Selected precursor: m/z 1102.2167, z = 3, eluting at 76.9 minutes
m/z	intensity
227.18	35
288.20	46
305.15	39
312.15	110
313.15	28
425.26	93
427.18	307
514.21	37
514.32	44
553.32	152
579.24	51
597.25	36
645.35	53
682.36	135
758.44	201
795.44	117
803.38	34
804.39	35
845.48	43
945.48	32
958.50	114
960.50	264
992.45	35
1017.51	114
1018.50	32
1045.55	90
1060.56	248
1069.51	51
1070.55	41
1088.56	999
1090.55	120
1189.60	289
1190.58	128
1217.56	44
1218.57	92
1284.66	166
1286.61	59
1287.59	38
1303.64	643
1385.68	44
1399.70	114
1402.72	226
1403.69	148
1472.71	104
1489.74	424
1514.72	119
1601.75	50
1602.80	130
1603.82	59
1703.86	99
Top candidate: RILMMISDGAPVDDSTLSVNSGSYLEQHLR
Chance of being right: 0.99
Also possible: none
Molecular formula: C140H230N40O48S2 | Mass error: +1.7 ppm | Explained intensity: 85% | Precursor neutral mass: 3303.628 Da
Peak assignments:
  227.18 int. IL
  288.20 y2
  312.15 int. PVD
  425.26 y3
  427.18 int. PVDD
  514.32 b4
  553.32 y4
  645.35 b5
  682.36 y5
  758.44 b6
  795.44 y6
  845.48 b7
  958.50 y7
  960.50 b8
  1017.51 b9
  1045.55 y8
  1060.56 a10
  1070.55 b10-H2O
  1088.56 b10
  1189.60 y10
  1284.66 b12
  1286.61 y11-NH3
  1303.64 y11
  1385.68 y12-NH3
  1399.70 b13
  1402.72 y12
  1472.71 y13-NH3
  1489.74 y13
  1514.72 b14
  1601.75 b15
  1602.80 y14
  1703.86 y15

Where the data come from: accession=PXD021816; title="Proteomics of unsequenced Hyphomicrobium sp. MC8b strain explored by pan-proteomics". The analysed material came from Hyphomicrobium sp. MC8b. Conditions of this sample: strain: MC8b; material: cells; medium: mineral minimal medium; time: exponential phase; genome: PRJEB40967. Protease used: trypsin. MS/MS acquired on Q Exactive HF.